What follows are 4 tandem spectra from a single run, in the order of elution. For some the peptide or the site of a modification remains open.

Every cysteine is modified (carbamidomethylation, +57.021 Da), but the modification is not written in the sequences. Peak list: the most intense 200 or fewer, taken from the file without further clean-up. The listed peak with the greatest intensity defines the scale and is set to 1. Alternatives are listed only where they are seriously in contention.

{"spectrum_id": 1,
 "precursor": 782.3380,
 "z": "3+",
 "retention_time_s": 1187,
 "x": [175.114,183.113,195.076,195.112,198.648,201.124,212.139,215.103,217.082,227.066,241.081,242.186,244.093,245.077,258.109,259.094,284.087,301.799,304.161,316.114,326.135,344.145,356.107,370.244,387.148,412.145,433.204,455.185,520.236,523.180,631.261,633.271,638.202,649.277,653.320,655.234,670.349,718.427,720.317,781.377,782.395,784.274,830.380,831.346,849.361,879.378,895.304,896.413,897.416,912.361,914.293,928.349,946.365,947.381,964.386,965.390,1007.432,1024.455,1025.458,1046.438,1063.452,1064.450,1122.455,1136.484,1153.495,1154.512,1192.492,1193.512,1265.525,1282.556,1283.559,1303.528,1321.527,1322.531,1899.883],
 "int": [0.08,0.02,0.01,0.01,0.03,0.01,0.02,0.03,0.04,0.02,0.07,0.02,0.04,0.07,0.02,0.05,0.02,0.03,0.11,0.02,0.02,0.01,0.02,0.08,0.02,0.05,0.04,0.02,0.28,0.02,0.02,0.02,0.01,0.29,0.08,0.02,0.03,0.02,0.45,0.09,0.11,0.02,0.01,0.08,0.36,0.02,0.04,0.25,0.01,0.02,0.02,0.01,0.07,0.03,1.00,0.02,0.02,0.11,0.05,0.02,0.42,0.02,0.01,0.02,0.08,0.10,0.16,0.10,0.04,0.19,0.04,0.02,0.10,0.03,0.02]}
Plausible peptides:
1) KIQN[Ammonia-loss]GEQDQEEVDEAESEER (confidence 0.40)
2) KIQNGEQ[Ammonia-loss]DQEEVDEAESEER (confidence 0.25)
Positional isomers that this scan does not fully resolve.
Labelled peaks, assuming the first:
  215.103 int(VD)
  217.082 int(ES)
  227.066 int(DE-H2O)
  241.081 int(EE-H2O)
  242.186 b2+
  244.093 int(QD)
  245.077 int(DE)
  258.109 int(EQ)
  259.094 int(EE)
  284.087 int(N[Ammonia-loss]GE)
  304.161 y2+
  316.114 int(DEA)
  326.135 int(EVD-H2O)
  344.145 int(EVD)
  370.244 b3+
  387.148 int(QEE)
  412.145 int(QN[Ammonia-loss]GE)
  433.204 y3+
  520.236 y4+
  631.261 y5-H2O+
  633.271 b11-NH3++
  649.277 y5+
  653.320 b6+
  720.317 y6+
  831.346 y7-H2O+
  849.361 y7+
  879.378 b8-NH3+
  896.413 b8+
  897.416 b8+ M+1
  946.365 y8-H2O+
  964.386 y8+
  965.390 y8+ M+1
  1007.432 b9-NH3+
  1024.455 b9+
  1025.458 b9+ M+1
  1046.438 y9-NH3+
  1063.452 y9+
  1064.450 y9+ M+1
  1136.484 b10-NH3+
  1192.492 y10+
  1265.525 b11-NH3+
  1282.556 b11+
  1283.559 b11+ M+1
  1303.528 y11-H2O+
  1321.527 y11+
  1322.531 y11+ M+1

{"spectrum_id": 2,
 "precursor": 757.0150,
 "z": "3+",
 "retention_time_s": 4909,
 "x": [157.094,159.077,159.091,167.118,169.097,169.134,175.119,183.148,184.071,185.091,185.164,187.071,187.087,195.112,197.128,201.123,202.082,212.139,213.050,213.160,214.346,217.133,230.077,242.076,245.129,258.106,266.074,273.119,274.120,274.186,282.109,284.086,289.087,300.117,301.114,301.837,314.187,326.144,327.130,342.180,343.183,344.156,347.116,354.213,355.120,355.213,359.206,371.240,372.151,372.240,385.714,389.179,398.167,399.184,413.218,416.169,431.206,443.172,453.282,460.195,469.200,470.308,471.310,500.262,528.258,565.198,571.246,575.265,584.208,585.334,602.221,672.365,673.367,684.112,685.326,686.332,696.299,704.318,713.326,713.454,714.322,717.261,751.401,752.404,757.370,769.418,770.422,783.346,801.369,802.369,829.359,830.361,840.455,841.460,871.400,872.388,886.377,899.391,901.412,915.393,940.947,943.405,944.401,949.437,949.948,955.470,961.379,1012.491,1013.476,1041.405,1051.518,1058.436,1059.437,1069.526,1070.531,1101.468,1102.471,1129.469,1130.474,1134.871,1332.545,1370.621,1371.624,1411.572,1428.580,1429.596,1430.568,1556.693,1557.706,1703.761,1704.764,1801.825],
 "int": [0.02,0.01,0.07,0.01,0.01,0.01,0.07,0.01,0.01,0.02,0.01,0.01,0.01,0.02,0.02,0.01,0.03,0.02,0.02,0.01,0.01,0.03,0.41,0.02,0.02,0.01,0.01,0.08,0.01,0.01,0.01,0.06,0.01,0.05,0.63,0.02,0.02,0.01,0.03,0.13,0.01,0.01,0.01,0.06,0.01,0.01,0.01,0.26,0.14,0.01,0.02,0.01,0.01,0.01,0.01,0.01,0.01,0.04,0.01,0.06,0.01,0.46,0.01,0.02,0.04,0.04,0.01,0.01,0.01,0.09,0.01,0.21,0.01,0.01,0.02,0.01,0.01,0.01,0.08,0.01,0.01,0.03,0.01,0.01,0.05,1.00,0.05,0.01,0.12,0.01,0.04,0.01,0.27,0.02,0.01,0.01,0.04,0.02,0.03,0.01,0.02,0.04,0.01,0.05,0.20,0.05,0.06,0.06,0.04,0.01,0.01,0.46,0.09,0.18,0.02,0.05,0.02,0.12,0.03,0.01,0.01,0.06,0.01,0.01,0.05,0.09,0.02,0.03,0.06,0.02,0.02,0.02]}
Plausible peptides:
1) NDAAPPFWN[Ammonia-loss]GFGGDAPSDVPVR (confidence 0.70)
Labelled peaks:
  159.077 int(DA-CO)
  159.091 immonium W
  167.118 int(PP-CO)
  169.097 int(AP)
  169.134 int(VP-CO)
  175.119 y1+
  185.091 int(PS)
  187.071 int(DA)
  195.112 int(PP)
  197.128 int(VP)
  202.082 a2+
  213.050 b2-NH3+
  217.133 int(PF-CO)
  230.077 b2+
  245.129 int(PF)
  258.106 int(DAA)
  273.119 a3+
  274.120 a3+ M+1
  274.186 y2+
  282.109 int(PSD-H2O)
  284.086 b3-NH3+
  300.117 int(PSD)
  301.114 b3+
  342.180 int(PPF)
  343.183 int(PPF) M+1
  344.156 a4+
  354.213 y3-NH3+
  355.120 b4-NH3+
  355.213 y3-NH3+ M+1
  371.240 y3+
  372.151 b4+
  372.240 y3+ M+1
  399.184 int(PSDV)
  413.218 int(APPF)
  431.206 int(PFW)
  453.282 y4-NH3+
  469.200 b5+
  470.308 y4+
  471.310 y4+ M+1
  528.258 int(PPFW)
  585.334 y5+
  672.365 y6+
  673.367 y6+ M+1
  685.326 a7+
  686.332 a7+ M+1
  696.299 b7-NH3+
  713.326 b7+
  751.401 y7-H2O+
  752.404 y7-H2O+ M+1
  769.418 y7+
  770.422 y7+ M+1
  840.455 y8+
  841.460 y8+ M+1
  899.391 b8+
  949.437 y18++
  955.470 y9+
  1012.491 y10+
  1051.518 y11-H2O+
  1069.526 y11+
  1070.531 y11+ M+1
  1370.621 y14+
  1371.624 y14+ M+1
  1411.572 b14-H2O+
  1429.596 b14+
  1556.693 y15+
  1703.761 y16+
  1704.764 y16+ M+1

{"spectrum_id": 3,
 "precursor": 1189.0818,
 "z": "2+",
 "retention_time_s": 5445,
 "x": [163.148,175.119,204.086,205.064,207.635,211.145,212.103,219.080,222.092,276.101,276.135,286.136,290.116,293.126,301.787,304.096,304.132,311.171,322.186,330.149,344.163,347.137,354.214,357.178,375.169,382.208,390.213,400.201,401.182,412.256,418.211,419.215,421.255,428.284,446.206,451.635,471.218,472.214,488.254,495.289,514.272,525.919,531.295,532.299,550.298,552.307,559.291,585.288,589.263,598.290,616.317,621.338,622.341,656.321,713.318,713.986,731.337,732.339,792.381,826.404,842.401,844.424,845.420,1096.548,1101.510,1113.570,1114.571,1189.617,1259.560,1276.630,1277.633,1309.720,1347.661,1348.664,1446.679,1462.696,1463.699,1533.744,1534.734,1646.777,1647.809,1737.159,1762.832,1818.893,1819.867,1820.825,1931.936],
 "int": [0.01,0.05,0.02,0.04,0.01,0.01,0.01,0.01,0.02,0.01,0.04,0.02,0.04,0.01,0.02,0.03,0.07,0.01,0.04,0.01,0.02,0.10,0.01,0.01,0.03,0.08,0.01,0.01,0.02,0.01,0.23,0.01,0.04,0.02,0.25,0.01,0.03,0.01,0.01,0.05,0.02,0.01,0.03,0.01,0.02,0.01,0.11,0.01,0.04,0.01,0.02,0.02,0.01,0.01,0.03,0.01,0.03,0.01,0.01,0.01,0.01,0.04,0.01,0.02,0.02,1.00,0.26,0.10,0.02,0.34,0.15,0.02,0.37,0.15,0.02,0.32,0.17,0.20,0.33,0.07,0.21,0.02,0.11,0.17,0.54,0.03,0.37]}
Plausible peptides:
1) AAM[Oxidation]GVIGDLADAYPN[Ammonia-loss]GQLAEVFR (confidence 0.60)
2) AAM[Oxidation]GVIGDLADAYPNGQ[Ammonia-loss]LAEVFR (confidence 0.10)
Positional isomers that this scan does not fully resolve.
Labelled peaks, assuming the first:
  175.119 y1+
  205.064 int(M[Oxidation]G)
  219.080 int(AM[Oxidation])
  276.101 int(AM[Oxidation]G)
  290.116 b3+
  304.132 int(M[Oxidation]GV)
  322.186 y2+
  347.137 b4+
  357.178 int(GDLA)
  375.169 int(AM[Oxidation]GV)
  382.208 b5-CH4SO+
  418.211 a5+
  419.215 a5+ M+1
  421.255 y3+
  446.206 b5+
  495.289 b6-CH4SO+
  531.295 a6+
  532.299 a6+ M+1
  550.298 y4+
  559.291 b6+
  616.317 b7+
  621.338 y5+
  622.341 y5+ M+1
  713.318 b8-H2O+
  731.337 b8+
  732.339 b8+ M+1
  826.404 b9-H2O+
  844.424 b9+
  845.420 b9+ M+1
  1096.548 y10-NH3+
  1101.510 b12+
  1113.570 y10+
  1114.571 y10+ M+1
  1276.630 y11+
  1277.633 y11+ M+1
  1347.661 y12+
  1348.664 y12+ M+1
  1462.696 y13+
  1463.699 y13+ M+1
  1533.744 y14+
  1931.936 y18+

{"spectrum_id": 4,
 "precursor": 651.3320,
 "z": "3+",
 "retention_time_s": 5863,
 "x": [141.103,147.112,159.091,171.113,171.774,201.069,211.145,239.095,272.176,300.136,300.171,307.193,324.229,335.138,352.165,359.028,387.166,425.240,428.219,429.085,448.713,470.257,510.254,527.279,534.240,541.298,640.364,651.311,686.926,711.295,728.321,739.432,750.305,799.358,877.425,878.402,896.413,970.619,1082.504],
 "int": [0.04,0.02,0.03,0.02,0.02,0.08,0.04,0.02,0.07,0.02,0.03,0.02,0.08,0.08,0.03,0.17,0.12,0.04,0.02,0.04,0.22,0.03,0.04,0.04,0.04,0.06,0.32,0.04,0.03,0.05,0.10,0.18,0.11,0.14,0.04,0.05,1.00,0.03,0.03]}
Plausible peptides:
1) VAVQELVMSVPAW[Dioxidation]FTDK (confidence 0.90)
Calculated monoisotopic mass: 1950.9761 Da | Precursor mass error: -1.0 ppm | Order taken from the database: V1-A2, V3-E5, S9-V10, F14-D16
Labelled peaks:
  147.112 y1+
  159.091 immonium W
  171.113 b2+
  387.166 int(PAW[Dioxidation])
  448.713 y7++
  470.257 int(VQEL)
  510.254 y4+
  527.279 b5+
  640.364 b6+
  711.295 y5-NH3+
  728.321 y5+
  739.432 b7+
  750.305 int(PAW[Dioxidation]FTD)
  799.358 y6+
  878.402 y7-H2O+
  896.413 y7+
  1082.504 y9+

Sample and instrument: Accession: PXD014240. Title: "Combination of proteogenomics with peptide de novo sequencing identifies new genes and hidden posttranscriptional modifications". Species: Sordaria macrospora. The sample was digested using trypsin.